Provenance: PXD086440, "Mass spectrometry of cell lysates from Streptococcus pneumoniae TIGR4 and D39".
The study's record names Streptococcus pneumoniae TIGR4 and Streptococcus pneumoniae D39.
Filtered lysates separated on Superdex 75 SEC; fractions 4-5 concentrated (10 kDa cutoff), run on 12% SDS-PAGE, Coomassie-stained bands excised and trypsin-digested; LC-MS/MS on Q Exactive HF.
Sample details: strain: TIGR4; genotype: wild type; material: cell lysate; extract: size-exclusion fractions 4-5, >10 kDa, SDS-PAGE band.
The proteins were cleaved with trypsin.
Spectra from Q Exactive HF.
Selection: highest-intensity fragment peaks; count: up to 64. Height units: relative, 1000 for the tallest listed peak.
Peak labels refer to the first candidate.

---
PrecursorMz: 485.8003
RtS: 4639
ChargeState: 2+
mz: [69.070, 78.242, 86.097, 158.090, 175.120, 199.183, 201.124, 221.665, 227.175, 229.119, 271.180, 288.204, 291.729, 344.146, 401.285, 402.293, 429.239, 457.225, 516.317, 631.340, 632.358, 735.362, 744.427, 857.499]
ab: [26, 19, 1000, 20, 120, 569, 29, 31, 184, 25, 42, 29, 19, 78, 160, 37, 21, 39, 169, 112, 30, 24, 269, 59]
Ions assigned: 86.097 is immonium L/I, 158.090 is y1-NH3, 175.120 is y1, 199.183 is a2, 201.124 is int(LD-CO), 227.175 is b2, 229.119 is int(LD), 271.180 is y2-NH3, 288.204 is y2, 344.146 is int(LDD), 401.285 is y3, 516.317 is y4, 631.340 is y5, 744.427 is y6, 857.499 is y7
Candidate sequences:
#1 ILLDDLIR: firm
Molecular formula: C44H79N11O13
Monoisotopic mass: 969.5859 Da
Error: +0.2 ppm
Explained intensity: 92%
Bond coverage: 7 of 7
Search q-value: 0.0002
Protein's organism: Streptococcus pneumoniae
Measured neutral mass: 969.586 Da
Order taken from the database: none